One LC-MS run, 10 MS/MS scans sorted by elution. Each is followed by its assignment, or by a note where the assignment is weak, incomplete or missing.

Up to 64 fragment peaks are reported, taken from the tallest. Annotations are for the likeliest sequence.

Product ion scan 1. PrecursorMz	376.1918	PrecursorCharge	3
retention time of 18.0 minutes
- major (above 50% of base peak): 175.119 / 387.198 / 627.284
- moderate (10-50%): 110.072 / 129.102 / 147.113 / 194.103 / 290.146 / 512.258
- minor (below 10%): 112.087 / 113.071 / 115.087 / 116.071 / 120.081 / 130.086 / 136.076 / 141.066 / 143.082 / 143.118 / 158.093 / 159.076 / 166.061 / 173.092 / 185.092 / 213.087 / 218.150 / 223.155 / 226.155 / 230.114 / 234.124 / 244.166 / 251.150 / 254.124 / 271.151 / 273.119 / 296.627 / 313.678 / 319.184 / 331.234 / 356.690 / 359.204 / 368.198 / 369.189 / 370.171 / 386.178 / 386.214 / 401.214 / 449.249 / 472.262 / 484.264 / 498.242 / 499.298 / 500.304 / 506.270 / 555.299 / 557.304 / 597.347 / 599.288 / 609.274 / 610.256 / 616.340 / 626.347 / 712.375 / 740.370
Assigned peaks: 175.12 [y1] | 290.15 [y2] | 387.20 [y3] | 194.10 [y3^2] | 557.30 [y5] | 449.25 [y8^2] | 506.27 [y9^2] | 386.18 [b3] | 627.28 [b6] | 740.37 [b7] | 158.09 [y1-NH3] | 273.12 [y2-NH3] | 369.19 [y3-H2O] | 370.17 [y3-NH3] | 609.27 [b6-H2O] | 610.26 [b6-NH3] | 599.29 [a6] | 712.38 [a7] | 185.09 [int PS] | 213.09 [int PD] | 271.15 [int NR] | 112.09 [immonium R-NH3]
Proposed sequence: N(deam)NRPSGIPDR, probability 0.95 or NN(deam)RPSGIPDR, probability 0.05
The doubt is over which residue is modified.
Molecular formula: C45H75N17O17 | Precursor neutral mass: 1125.554 Da

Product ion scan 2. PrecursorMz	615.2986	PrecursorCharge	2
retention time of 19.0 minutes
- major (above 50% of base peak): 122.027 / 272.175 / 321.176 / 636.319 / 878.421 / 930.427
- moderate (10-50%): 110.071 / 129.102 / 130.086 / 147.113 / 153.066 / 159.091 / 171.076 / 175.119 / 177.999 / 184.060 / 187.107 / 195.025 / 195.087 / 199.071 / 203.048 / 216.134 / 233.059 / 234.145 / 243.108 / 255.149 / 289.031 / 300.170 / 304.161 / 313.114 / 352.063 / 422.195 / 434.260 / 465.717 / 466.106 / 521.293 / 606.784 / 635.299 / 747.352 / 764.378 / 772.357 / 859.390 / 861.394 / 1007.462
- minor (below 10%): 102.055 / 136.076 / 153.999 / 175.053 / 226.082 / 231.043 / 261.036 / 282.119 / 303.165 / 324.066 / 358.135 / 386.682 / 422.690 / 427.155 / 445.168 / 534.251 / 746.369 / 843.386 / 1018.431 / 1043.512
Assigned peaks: 175.12 [y1] | 304.16 [y2] | 534.25 [y4] | 635.30 [y5] | 772.36 [y6] | 386.68 [y6^2] | 859.39 [y7] | 930.43 [y8] | 465.72 [y8^2] | 1043.51 [y9] | 300.17 [b2] | 272.18 [a2] | 606.78 [prec-NH3^2] | 102.06 [immonium E] | 110.07 [immonium H] | 159.09 [immonium W]
Proposed sequence: WIASHTTEER, probability 0.99
Molecular formula: C53H80N16O18 | Precursor neutral mass: 1228.583 Da | Termini: one end was not made by the enzyme

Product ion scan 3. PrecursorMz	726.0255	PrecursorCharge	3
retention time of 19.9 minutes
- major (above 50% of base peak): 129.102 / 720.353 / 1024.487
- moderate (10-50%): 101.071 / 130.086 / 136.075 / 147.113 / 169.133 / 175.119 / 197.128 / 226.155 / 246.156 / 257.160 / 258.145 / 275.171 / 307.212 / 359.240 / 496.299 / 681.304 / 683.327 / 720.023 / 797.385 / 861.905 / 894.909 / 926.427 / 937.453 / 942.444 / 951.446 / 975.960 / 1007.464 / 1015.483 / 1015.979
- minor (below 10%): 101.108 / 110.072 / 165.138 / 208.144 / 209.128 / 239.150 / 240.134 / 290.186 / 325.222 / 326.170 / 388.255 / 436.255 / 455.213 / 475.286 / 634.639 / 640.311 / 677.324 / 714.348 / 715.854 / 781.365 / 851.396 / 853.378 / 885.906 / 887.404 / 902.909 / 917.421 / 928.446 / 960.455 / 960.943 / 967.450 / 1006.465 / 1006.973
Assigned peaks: 715.85 [y13^2] | 797.39 [y14^2] | 861.91 [y15^2] | 926.43 [y16^2] | 975.96 [y17^2] | 1024.49 [y18^2] | 683.33 [y18^3] | 226.16 [b2] | 325.22 [b3] | 967.45 [y17-NH3^2] | 1015.48 [y18-H2O^2] | 1015.98 [y18-NH3^2] | 208.14 [b2-H2O] | 209.13 [b2-NH3] | 307.21 [b3-H2O] | 436.26 [b4-H2O] | 101.11 [a1] | 720.02 [prec-H2O^3] | 720.35 [prec-NH3^3] | 169.13 [int PV-CO] | 197.13 [int PV] | 326.17 [int PVE] | 455.21 [int PVEE] | 110.07 [immonium H] | 136.08 [immonium Y]
Proposed sequence: KPVEEYANC(cam)HLARAPNHAV, probability 0.90
Molecular formula: C94H146N30O28S | Precursor neutral mass: 2175.055 Da | Termini: one end was not made by the enzyme

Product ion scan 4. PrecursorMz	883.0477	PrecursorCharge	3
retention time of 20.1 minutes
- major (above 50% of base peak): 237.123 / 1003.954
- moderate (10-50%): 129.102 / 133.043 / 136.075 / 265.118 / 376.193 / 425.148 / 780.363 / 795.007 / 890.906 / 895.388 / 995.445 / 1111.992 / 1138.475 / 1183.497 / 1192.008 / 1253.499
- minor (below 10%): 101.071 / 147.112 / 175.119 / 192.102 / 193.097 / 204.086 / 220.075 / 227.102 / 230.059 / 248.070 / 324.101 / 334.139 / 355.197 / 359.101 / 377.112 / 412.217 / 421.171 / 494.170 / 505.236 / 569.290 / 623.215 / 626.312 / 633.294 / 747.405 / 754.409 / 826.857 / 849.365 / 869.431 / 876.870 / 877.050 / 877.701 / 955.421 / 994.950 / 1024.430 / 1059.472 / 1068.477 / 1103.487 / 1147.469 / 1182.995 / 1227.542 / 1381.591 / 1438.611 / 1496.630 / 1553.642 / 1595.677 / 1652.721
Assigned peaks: 175.12 [y1] | 376.19 [y3] | 505.24 [y4] | 633.29 [y5] | 780.36 [y6] | 895.39 [y7] | 1024.43 [y8] | 1138.48 [y9] | 1253.50 [y10] | 1438.61 [y11] | 1553.64 [y12] | 1652.72 [y13] | 826.86 [y13^2] | 890.91 [y14^2] | 955.42 [y15^2] | 1003.95 [y16^2] | 1068.48 [y17^2] | 1111.99 [y18^2] | 1192.01 [y19^2] | 795.01 [y19^3] | 849.37 [y20^3] | 265.12 [b2] | 425.15 [b3] | 876.87 [b14^2] | 994.95 [y16-H2O^2] | 995.45 [y16-NH3^2] | 1059.47 [y17-H2O^2] | 1103.49 [y18-NH3^2] | 1183.00 [y19-H2O^2] | 1183.50 [y19-NH3^2] | 494.17 [b4-H2O] | 623.22 [b5-H2O] | 237.12 [a2] | 220.08 [int C(cam)S-CO] | 227.10 [int EP] | 230.06 [int C(cam)S-H2O] | 248.07 [int C(cam)S] | 324.10 [int YC(cam)] | 355.20 [int PEK] | 359.10 [int C(cam)SE-H2O] | 377.11 [int C(cam)SE] | 569.29 [int PEKVD] | 754.41 [int PEKVDK(cam)] | 101.07 [immonium Q] | 133.04 [immonium C(cam)] | 136.08 [immonium Y]
Proposed sequence: TYC(cam)SEPEKVDK(cam)DNEDFQESNR, probability 0.65
Precursor neutral mass: 2646.121 Da

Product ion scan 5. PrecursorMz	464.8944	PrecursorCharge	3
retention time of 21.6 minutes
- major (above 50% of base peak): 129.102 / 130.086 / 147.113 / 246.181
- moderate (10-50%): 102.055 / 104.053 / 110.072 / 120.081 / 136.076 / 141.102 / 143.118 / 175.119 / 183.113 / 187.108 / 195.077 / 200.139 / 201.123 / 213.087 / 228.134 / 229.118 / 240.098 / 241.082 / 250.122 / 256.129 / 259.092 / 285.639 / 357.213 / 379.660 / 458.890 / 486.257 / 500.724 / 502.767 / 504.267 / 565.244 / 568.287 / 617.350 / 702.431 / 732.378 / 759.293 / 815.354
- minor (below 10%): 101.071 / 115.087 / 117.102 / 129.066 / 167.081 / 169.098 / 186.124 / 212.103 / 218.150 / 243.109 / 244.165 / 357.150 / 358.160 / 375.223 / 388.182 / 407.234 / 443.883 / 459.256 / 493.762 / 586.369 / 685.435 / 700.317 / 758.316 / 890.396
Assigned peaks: 147.11 [y1] | 246.18 [y2] | 375.22 [y3] | 504.27 [y4] | 617.35 [y5] | 732.38 [y6] | 459.26 [y7^2] | 502.77 [y8^2] | 568.29 [y9^2] | 129.10 [y1-H2O] | 130.09 [y1-NH3] | 357.21 [y3-H2O] | 486.26 [y4-H2O] | 493.76 [y8-H2O^2] | 240.10 [b2-H2O] | 241.08 [b2-NH3] | 758.32 [b6-H2O] | 759.29 [b6-NH3] | 379.66 [b6-H2O^2] | 500.72 [b8-H2O^2] | 565.24 [b9-H2O^2] | 101.07 [a1] | 458.89 [prec-H2O^3] | 201.12 [int DL-CO] | 229.12 [int DL] | 259.09 [int EE] | 358.16 [int DLE] | 388.18 [int SK(cam)D] | 102.06 [immonium E] | 104.05 [immonium M]
Proposed sequence: QEMSK(cam)DLEEVK, probability 0.75
Precursor neutral mass: 1391.661 Da

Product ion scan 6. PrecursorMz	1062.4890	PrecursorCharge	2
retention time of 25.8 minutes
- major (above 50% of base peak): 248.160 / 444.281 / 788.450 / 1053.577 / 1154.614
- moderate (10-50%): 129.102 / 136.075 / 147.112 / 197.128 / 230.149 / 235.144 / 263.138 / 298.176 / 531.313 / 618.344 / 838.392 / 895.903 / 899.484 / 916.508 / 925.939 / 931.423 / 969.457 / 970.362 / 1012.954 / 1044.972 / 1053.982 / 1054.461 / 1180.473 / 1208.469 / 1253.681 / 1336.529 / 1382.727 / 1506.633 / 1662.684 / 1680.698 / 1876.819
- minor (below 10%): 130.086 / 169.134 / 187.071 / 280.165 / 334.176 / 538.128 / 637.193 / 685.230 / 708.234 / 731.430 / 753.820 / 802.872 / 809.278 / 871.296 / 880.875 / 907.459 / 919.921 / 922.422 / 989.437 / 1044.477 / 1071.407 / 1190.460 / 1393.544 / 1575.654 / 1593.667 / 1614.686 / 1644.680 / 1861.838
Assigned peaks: 147.11 [y1] | 248.16 [y2] | 444.28 [y4] | 531.31 [y5] | 618.34 [y6] | 731.43 [y7] | 788.45 [y8] | 916.51 [y9] | 1154.61 [y11] | 1253.68 [y12] | 1382.73 [y13] | 895.90 [y14^2] | 1861.84 [y15] | 931.42 [y15^2] | 1012.95 [y16^2] | 263.14 [b2] | 334.18 [b3] | 871.30 [b5] | 970.36 [b6] | 1071.41 [b7] | 1208.47 [b8] | 1336.53 [b9] | 1393.54 [b10] | 1506.63 [b11] | 753.82 [b11^2] | 1593.67 [b12] | 1680.70 [b13] | 1876.82 [b15] | 989.44 [b16^2] | 129.10 [y1-H2O] | 130.09 [y1-NH3] | 230.15 [y2-H2O] | 899.48 [y9-NH3] | 922.42 [y15-H2O^2] | 1190.46 [b8-H2O] | 1575.65 [b12-H2O] | 1662.68 [b13-H2O] | 235.14 [a2] | 1180.47 [a8] | 1053.98 [prec-NH3^2] | 169.13 [int PV-CO] | 197.13 [int PV] | 280.17 [int PVT-H2O] | 298.18 [int PVT] | 538.13 [int C(gsh)E] | 637.19 [int C(gsh)EV] | 708.23 [int AC(gsh)EV] | 136.08 [immonium Y]
Proposed sequence: VYAC(gsh)EVTHQGLSSPVTK, probability 0.90
Molecular formula: C89H142N24O32S2 | Precursor neutral mass: 2122.963 Da

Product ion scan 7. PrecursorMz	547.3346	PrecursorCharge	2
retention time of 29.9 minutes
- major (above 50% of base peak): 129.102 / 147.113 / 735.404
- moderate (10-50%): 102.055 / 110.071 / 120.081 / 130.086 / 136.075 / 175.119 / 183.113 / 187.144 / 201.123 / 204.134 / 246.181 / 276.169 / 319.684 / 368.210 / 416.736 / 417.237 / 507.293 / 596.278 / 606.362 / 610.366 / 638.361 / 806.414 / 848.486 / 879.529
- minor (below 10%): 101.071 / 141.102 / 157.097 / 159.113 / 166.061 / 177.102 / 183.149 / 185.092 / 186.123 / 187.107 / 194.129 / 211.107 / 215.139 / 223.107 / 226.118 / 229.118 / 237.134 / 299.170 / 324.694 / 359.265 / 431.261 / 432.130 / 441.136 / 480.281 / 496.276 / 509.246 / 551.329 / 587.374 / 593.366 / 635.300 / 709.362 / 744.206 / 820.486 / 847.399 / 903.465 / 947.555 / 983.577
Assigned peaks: 147.11 [y1] | 246.18 [y2] | 359.27 [y3] | 606.36 [b6] | 735.40 [b7] | 848.49 [b8] | 947.56 [b9] | 129.10 [y1-H2O] | 130.09 [y1-NH3] | 102.06 [immonium E]
Proposed sequence: KVPPSPELVK, probability 0.50
Precursor neutral mass: 1092.655 Da

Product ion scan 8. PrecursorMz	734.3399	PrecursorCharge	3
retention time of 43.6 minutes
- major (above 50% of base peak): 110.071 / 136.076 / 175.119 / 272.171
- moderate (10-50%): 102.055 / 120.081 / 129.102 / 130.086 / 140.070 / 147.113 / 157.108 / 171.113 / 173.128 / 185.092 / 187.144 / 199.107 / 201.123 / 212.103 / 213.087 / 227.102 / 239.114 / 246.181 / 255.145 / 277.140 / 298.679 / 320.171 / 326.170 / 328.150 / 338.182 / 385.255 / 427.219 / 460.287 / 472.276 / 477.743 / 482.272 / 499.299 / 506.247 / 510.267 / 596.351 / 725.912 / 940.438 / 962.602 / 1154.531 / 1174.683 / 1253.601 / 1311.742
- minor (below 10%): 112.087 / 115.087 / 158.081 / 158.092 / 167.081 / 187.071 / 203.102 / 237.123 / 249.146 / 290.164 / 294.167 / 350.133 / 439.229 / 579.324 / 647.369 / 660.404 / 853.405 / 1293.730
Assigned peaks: 147.11 [y1] | 246.18 [y2] | 472.28 [y4] | 853.41 [y7] | 940.44 [y8] | 1154.53 [y10] | 1253.60 [y11] | 199.11 [b2] | 328.15 [b3] | 427.22 [b4] | 129.10 [y1-H2O] | 130.09 [y1-NH3] | 171.11 [a2] | 326.17 [int PEV] | 102.06 [immonium E] | 110.07 [immonium H]
Proposed sequence: TPEVTC(cys)VVVDVSHEDPEVK, probability 0.85
Molecular formula: C92H149N23O35S2 | Precursor neutral mass: 2199.998 Da

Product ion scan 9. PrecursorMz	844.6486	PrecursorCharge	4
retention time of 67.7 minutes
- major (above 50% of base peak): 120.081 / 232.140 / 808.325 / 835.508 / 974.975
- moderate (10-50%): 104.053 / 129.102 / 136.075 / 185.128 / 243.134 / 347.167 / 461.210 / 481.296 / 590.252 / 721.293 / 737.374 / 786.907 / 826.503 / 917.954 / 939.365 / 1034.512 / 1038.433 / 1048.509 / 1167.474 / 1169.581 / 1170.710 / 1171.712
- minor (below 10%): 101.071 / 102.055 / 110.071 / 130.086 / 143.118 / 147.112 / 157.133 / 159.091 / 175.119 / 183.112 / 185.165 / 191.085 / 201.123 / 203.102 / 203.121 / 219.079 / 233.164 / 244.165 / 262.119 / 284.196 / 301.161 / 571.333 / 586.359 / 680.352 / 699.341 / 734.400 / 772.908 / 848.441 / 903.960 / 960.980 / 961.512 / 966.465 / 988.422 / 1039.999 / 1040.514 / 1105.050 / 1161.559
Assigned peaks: 175.12 [y1] | 232.14 [y2] | 347.17 [y3] | 461.21 [y4] | 590.25 [y5] | 721.29 [y6] | 808.33 [y7] | 939.37 [y8] | 1038.43 [y9] | 1167.47 [y10] | 571.33 [b5] | 734.40 [b6] | 848.44 [b7] | 680.35 [b12^2] | 737.37 [b13^2] | 786.91 [b14^2] | 917.95 [b16^2] | 974.98 [b17^2] | 1048.51 [b18^2] | 699.34 [b18^3] | 1105.05 [b19^2] | 1169.58 [b20^2] | 966.47 [b17-NH3^2] | 1040.00 [b18-NH3^2] | 191.09 [int MS-CO] | 219.08 [int MS] | 243.13 [int LE] | 262.12 [int FN] | 102.06 [immonium E] | 104.05 [immonium M] | 110.07 [immonium H] | 120.08 [immonium F] | 136.08 [immonium Y]
Proposed sequence: GRFPLYNLGFGHNVDFNFLEVMSMENN(deam)GR, probability 0.99
Molecular formula: C151H219N41O44S2 | Precursor neutral mass: 3374.565 Da

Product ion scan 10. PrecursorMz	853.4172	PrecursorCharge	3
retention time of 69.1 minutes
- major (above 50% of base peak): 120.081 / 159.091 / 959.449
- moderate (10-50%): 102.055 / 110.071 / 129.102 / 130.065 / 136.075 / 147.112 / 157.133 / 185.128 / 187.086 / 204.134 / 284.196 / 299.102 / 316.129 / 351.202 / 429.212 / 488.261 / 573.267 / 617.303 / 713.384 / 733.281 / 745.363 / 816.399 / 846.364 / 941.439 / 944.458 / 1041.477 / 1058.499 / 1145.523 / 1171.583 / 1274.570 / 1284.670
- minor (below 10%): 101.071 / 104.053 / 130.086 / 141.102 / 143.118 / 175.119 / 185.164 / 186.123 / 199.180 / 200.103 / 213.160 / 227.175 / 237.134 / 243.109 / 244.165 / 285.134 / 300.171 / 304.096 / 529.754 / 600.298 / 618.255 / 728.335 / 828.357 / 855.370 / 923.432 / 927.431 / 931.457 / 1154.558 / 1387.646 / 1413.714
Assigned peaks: 147.11 [y1] | 204.13 [y2] | 351.20 [y3] | 488.26 [y4] | 617.30 [y5] | 745.36 [y6] | 816.40 [y7] | 944.46 [y8] | 1058.50 [y9] | 529.75 [y9^2] | 1171.58 [y10] | 1284.67 [y11] | 1413.71 [y12] | 304.10 [b3] | 618.26 [b6] | 733.28 [b7] | 846.36 [b8] | 959.45 [b9] | 1145.52 [b10] | 573.27 [b10^2] | 1274.57 [b11] | 1387.65 [b12] | 129.10 [y1-H2O] | 130.09 [y1-NH3] | 186.12 [y2-H2O] | 728.34 [y6-NH3] | 927.43 [y8-NH3] | 1041.48 [y9-NH3] | 1154.56 [y10-NH3] | 828.36 [b8-H2O] | 941.44 [b9-H2O] | 931.46 [a9] | 199.18 [int LI-CO] | 200.10 [int QA] | 227.18 [int LI] | 243.11 [int NQ] | 285.13 [int HF] | 300.17 [int IW] | 316.13 [int WE] | 429.21 [int IWE] | 101.07 [immonium Q] | 102.06 [immonium E] | 104.05 [immonium M] | 110.07 [immonium H] | 120.08 [immonium F] | 159.09 [immonium W]
Proposed sequence: (fo)-SMGGKEDLIWELLNQAQEHFGK, probability 0.65 or S(fo)MGGKEDLIWELLNQAQEHFGK, probability 0.20
The doubt is over which residue is modified.
Precursor neutral mass: 2557.230 Da

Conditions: The study covers Homo sapiens and Mycobacterium tuberculosis H37Rv. Sample details: material: exhaled breath condensate; extract: total protein, trypsin digest. For digestion, trypsin was used. The mass spectrometer used for acquisition was Q Exactive HF-X.